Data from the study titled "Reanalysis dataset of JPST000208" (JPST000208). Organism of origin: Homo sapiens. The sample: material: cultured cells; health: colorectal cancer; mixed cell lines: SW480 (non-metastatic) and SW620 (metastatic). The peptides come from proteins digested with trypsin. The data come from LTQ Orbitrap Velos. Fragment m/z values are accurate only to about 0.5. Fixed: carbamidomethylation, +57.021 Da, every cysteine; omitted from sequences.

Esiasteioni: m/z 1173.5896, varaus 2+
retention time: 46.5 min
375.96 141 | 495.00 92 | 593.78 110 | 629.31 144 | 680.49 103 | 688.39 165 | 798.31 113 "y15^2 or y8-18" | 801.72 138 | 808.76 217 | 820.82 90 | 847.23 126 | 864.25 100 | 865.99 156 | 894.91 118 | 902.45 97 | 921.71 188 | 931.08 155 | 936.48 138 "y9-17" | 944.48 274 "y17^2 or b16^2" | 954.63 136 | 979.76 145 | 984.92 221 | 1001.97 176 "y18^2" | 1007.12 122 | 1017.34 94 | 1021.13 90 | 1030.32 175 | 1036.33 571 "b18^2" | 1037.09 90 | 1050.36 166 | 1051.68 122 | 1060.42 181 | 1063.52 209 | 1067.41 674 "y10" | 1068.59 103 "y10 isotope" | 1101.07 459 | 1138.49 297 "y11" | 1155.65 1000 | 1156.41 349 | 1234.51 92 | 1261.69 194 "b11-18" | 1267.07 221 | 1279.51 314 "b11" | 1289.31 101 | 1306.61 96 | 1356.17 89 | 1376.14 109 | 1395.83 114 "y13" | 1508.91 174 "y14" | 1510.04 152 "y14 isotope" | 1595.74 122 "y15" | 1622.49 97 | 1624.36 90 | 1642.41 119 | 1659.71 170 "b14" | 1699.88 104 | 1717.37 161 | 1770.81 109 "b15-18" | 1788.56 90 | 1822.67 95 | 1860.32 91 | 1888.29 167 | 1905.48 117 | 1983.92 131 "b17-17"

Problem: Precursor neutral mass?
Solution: M = (m/z − 1.00728) × 2 = 2345.165 Da.

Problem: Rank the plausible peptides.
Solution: VIMDYESLEKANHEEVLAAGK (prob. 99%)

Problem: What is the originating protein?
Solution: Purine nucleoside phosphorylase (PNP, P00491), residues 245 to 265.

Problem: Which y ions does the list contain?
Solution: y10, y11, y13, y14, y15 and y18.